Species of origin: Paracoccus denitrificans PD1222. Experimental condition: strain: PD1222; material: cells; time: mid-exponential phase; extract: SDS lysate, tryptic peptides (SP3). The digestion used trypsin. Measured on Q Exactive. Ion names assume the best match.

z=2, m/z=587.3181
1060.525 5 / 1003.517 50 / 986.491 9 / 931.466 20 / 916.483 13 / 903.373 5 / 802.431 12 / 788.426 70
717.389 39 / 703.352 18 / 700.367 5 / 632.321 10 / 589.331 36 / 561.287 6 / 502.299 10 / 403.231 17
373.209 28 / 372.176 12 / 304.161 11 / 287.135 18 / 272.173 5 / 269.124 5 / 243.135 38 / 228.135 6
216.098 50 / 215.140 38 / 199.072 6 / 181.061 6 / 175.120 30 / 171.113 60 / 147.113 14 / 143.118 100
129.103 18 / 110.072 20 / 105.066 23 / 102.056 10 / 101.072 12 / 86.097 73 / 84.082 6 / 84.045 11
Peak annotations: 84.05 imm E-H2O; 101.07 imm Q; 102.06 imm E; 143.12 a2; 171.11 b2; 175.12 y1; 216.10 int. SQ; 287.14 y2-NH3; 304.16 y2; 403.23 y3; 502.30 y4; 589.33 y5; 700.37 y6-NH3; 717.39 y6; 788.43 y7; 916.48 y8; 986.49 y9-NH3; 1003.52 y9
Assignment: AVSQAQSVVER
Confidence in the match: 90%
Modified residues: none | Share of listed intensity explained: 60% | Bond coverage: 9 of 10 | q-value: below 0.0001 | Protein: Beta sliding clamp (Pden_2834, A1B5X4) | Protein positions: 13-23 | Protein's organism: Paracoccus denitrificans | Precursor neutral mass: 1172.622 Da | Order not shown by the fragments: A1-V2